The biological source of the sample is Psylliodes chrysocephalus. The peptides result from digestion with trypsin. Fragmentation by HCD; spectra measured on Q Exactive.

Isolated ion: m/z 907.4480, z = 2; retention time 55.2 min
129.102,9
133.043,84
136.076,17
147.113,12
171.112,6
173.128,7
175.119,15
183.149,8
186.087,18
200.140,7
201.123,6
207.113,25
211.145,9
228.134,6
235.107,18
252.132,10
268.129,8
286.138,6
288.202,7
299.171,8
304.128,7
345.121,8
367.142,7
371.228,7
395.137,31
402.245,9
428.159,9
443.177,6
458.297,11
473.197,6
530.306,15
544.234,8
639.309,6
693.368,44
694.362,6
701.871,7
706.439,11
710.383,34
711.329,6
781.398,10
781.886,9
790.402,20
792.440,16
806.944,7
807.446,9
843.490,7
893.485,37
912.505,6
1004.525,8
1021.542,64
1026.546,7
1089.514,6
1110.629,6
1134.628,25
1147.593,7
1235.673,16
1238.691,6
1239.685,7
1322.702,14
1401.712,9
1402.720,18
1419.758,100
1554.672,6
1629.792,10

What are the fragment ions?
175.119	y1 +R
288.202	y2 +L
402.245	y3 +N
530.306	y4 +Q
693.368	y5 +Y
792.440	y6 +V
893.485	y7 +T
1021.542	y8 +Q
1134.628	y9 +I
1235.673	y10 +T
1322.702	y11 +S
1419.758	y12 +P
710.383	y12 2+
790.402	y13 2+ +C(+57.02)
235.107	b2 +SF
395.137	b3 +C(+57.02)
1004.525	y8-NH3
1402.720	y12-NH3
701.871	y12-NH3 2+
781.398	y13-H2O 2+
781.886	y13-NH3 2+
207.113	a2
367.142	a3
173.128	internal TV-CO
200.140	internal NL-CO
201.123	internal TV
228.134	internal NL
268.129	internal PST-H2O
286.138	internal PST
345.121	internal C(+57.02)PS
133.043	imm. C(cam)
136.076	imm. Y

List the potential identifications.
SFC(+57.02)PSTIQTVYQNLR (almost certain, 99%)